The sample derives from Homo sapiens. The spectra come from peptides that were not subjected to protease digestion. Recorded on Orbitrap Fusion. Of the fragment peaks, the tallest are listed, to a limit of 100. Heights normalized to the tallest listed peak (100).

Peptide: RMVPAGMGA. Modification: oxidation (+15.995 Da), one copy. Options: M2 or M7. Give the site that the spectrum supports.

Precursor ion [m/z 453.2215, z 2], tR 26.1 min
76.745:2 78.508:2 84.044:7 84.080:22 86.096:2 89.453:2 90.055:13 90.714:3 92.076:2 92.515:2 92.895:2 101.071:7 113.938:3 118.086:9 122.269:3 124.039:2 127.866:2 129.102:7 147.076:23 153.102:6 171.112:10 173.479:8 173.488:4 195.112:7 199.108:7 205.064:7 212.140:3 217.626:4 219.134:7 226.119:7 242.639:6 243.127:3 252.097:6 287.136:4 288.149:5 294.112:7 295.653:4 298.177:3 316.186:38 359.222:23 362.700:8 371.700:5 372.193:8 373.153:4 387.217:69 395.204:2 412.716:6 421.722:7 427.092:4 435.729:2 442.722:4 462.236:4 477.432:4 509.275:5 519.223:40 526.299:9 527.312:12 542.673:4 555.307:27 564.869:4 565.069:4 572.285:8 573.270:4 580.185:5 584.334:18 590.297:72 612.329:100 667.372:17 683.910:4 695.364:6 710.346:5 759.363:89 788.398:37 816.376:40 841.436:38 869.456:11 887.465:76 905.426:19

The ion evidence from b3 at 387.217, y6 at 519.223 and b6 at 612.329 matches a modified M7 and not a modification on M2. The site turns out to be M7: RMVPAGM(ox)GA.

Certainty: 0.99
Fragment ions: y1 = 90.055; y2 = 147.076; y3 = 294.112; y6 = 519.223; b2 = 288.149; b3 = 387.217; b4 2+ = 242.639; b5 = 555.307; b6 = 612.329; b7 = 759.363; y4-CH4SO = 287.136; b7-CH4SO = 695.364; a3 = 359.222; a5 = 527.312; a6 = 584.334; int GM(ox) = 205.064; int PAG = 226.119; int PAGM(ox) = 373.153